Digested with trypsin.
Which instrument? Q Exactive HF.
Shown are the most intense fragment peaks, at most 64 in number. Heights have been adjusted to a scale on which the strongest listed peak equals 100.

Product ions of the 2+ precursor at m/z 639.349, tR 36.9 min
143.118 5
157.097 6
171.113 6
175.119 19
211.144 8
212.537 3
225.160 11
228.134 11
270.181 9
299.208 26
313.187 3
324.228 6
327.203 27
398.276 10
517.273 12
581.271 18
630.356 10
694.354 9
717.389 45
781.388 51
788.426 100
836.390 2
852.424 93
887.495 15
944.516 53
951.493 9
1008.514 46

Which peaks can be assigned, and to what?
175.119: y1 | 581.271: y5 | 694.354: y6 | 781.388: y7 | 852.424: y8 | 951.493: y9 | 1008.514: y10 | 157.097: b2 | 270.181: b3 | 327.203: b4 | 517.273: y5-CH4SO | 630.356: y6-CH4SO | 717.389: y7-CH4SO | 788.426: y8-CH4SO | 887.495: y9-CH4SO | 944.516: y10-CH4SO | 299.208: a4 | 143.118: internal GL-CO | 171.113: internal GL | 228.134: internal GLG

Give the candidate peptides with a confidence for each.
VGLGVASLSM(+15.99)TAR (confidence 0.99)

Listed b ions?
b2, b3 and b4.